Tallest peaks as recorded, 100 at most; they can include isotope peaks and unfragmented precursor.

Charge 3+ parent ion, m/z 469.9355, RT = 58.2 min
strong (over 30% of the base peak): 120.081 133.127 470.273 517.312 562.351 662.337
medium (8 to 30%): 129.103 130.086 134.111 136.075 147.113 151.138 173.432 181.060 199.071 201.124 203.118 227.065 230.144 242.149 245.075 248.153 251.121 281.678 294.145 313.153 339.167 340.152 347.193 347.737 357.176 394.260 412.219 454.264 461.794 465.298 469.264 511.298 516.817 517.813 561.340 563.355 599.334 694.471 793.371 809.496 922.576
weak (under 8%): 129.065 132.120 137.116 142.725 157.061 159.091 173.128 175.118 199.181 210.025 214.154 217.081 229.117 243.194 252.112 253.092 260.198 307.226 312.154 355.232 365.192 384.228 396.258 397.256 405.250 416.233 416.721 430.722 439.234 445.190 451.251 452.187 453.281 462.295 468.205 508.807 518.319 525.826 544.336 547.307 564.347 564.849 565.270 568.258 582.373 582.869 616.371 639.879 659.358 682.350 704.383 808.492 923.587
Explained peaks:
562.351  y6
517.312  y10-NH3^2
133.127  y1-H2O
563.355  y6 M+1
517.813  y10-NH3^2 M+1
516.817  y10-H2O^2
809.496  y8
461.794  y9^2
151.138  y1
694.471  y7
340.152  b3-H2O
394.260  y4
347.737  y7^2
465.298  y5
357.176  DLQ internal
412.219  PASGV internal
227.065  b2-H2O
281.678  y6^2
134.111  y1-NH3
313.153  PASG internal
245.075  b2
922.576  y9
405.250  y8^2
544.336  y6-H2O
217.081  a2
923.587  y9 M+1
468.205  b4-H2O
462.295  y9^2 M+1
453.281  y9-NH3^2
525.826  y10^2
307.226  y3
518.319  y10-NH3^2 M+2
639.879  y12^2
355.232  LQL internal
582.373  y11^2
Call: EDLQLDK(+4)PASGVK(+4) (near certain)
Modifications: a SILAC label on K7 and a SILAC label on K13; Chemical formula: C60H94[2H]8N16O22; Calculated monoisotopic mass: 1406.7857 Da; Taxon: Homo sapiens; Measured neutral mass: 1406.785 Da; Residues whose order the peaks leave open: G11-V12

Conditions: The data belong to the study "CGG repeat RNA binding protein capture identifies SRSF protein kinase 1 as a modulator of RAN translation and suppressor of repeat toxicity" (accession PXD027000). Material from Homo sapiens was analysed. Proteins were proteolysed with trypsin. The instrument in this experiment was Orbitrap Fusion; ions were fragmented by HCD.